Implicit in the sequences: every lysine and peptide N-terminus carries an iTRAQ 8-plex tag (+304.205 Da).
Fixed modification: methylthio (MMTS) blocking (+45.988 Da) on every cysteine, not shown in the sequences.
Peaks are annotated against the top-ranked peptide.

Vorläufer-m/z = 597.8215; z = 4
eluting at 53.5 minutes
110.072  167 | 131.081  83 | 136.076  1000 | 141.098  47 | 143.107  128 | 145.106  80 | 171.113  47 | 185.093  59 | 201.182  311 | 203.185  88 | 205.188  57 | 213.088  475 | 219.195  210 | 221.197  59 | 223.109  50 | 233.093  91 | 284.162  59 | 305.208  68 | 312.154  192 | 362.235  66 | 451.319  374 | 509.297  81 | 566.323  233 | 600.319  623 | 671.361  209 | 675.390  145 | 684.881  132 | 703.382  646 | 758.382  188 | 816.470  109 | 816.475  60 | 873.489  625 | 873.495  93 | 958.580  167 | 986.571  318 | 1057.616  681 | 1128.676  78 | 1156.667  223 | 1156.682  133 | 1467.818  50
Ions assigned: imm(H) (110.072); imm(Y) (136.076); int(IG) (171.113); int(PD-CO) (185.093); int(PD) (213.088); int(VPD) (312.154); b1 (362.235); y1 (451.319); b2 (509.297); b3 (566.323); y2 (600.319); y3 (671.361); a4 (675.390); b11++ (684.881); b4 (703.382); y4 (758.382); b5 (816.470); b6 (873.489); a7 (958.580); b7 (986.571); b8 (1057.616); a9 (1128.676); b9 (1156.682); b12 (1467.818)
Top candidate: GFGHIGIAVPDVYSACK
Estimated probability: 99%
Mods: only the fixed ones
Theoretical neutral mass: 2387.2591 Da
Error: -0.9 ppm
Matched intensity: 80%
Backbone bonds with an ion: 15 of 16
Protein match: Lactoylglutathione lyase (GLO1, Q04760)
Neutral mass: 2387.257 Da
Order not fixed by the main ion series: P10-D11

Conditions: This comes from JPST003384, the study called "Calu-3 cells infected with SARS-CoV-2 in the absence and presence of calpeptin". Sample organism: Homo sapiens. Sample details: strain: Calu-3; material: cells. Digest: trypsin. The instrument used was TripleTOF 5600.